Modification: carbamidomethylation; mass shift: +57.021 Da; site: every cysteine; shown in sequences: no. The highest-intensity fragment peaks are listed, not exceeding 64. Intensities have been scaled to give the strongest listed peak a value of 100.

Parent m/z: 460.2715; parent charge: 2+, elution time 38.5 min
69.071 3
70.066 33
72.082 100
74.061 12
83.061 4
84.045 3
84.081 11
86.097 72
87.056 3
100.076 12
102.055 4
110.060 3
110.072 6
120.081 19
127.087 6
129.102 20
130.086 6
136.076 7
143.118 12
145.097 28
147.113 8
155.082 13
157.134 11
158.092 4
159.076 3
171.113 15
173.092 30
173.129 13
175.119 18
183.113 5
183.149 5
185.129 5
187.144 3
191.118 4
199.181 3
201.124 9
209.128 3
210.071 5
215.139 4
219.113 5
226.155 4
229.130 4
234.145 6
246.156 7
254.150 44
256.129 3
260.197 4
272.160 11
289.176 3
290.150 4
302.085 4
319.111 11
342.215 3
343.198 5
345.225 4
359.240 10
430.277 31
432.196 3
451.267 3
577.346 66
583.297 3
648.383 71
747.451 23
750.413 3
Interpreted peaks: V immonium 72.082 | T immonium 74.061 | L/I immonium 86.097 | F immonium 120.081 | internal-VA-CO 143.118 | a2 145.097 | b2-H2O 155.082 | internal-AL-CO 157.134 | y1-NH3 158.092 | internal-VA 171.113 | b2 173.092 | internal-TV-CO 173.129 | y1 175.119 | internal-TV-H2O 183.113 | internal-AL 185.129 | internal-AF-CO 191.118 | internal-TV 201.124 | internal-AF 219.113 | y2-NH3 229.130 | y2 246.156 | b3-H2O 254.150 | b3 272.160 | y5²⁺ 289.176 | internal-AFA 290.150 | y3-NH3 342.215 | b4 343.198 | y3 359.240 | y4 430.277 | precursor-H2O²⁺ 451.267 | y5 577.346 | y6 648.383 | y7 747.451
Best hit: ATVAFALAR 99%
Calculated mass: 918.5287 Da; Matched intensity: 77%; Bonds covered: 7 of 8; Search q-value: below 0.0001; Neutral mass: 918.528 Da; Order not fixed by the main ion series: A1-T2

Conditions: This one is from Cupriavidus necator H16. Bead-beating lysis in urea/TEAB, DTT reduction, chloroacetamide alkylation, Lys-C and trypsin digestion, SPE cleanup; nanoLC C18 (50 cm) 90 min gradient on Q Exactive HF, data-dependent top-8 acquisition, label-free. Experimental condition: strain: H16 (DSM 428); genome: GCA_000009285.2; material: whole cells; setting: chemostat steady state; medium: minimal medium, ammonium limitation (fructose carbon source); dilution rate: 0.20 per hour. The peptides come from proteins digested with trypsin. MS2 spectra: HCD, acquired on Q Exactive HF.